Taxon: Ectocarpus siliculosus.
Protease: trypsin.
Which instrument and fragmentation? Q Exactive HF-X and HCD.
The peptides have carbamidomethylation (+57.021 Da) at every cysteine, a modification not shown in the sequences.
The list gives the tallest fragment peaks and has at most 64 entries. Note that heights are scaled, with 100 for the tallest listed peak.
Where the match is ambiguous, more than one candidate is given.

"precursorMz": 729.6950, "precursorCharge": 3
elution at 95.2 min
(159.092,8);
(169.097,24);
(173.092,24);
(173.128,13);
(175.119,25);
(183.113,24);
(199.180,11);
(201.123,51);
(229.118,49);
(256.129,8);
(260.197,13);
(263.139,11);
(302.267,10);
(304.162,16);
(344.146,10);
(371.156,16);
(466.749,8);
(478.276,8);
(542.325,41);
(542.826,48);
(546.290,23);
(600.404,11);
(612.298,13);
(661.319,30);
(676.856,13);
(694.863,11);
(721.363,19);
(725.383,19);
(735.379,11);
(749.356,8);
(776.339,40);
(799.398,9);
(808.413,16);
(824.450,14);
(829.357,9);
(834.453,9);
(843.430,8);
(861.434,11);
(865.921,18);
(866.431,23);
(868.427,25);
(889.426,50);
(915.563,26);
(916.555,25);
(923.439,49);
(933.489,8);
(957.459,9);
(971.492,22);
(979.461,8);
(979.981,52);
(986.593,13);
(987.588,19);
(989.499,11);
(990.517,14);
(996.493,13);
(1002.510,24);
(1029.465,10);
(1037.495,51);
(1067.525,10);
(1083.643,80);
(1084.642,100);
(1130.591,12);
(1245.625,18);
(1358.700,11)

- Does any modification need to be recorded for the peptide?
  None to report.

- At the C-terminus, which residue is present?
  That is arginine (R).

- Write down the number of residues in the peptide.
  The peptide is 18 residues long.

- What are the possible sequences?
  * LDLDDEQLDKILDDLEER: 0.99

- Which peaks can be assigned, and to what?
  m/z 175.119: y1+
m/z 201.123: a2+
m/z 229.118: b2+
m/z 304.162: y2+
m/z 344.146: int DLD
m/z 546.290: y4+
m/z 661.319: y5+
m/z 735.379: y12-NH3++
m/z 776.339: y6+
m/z 799.398: y13-H2O++
m/z 808.413: y13++
m/z 829.357: b7+
m/z 865.921: y14++
m/z 889.426: y7+
m/z 923.439: y15++
m/z 979.981: y16++
m/z 1002.510: y8+
m/z 1037.495: y17++
m/z 1245.625: y10+
m/z 1358.700: y11+

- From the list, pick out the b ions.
  b2 and b7.

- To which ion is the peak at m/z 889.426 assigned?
  m/z 889.426 is identified as y7+, representing the last 7 residues (LDDLEER), charge 1+.

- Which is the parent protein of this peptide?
  Uncharacterized protein (Esi_0636_0002, D7G5D7), residues 201 to 218.

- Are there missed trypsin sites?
  It contains 1, located after K10.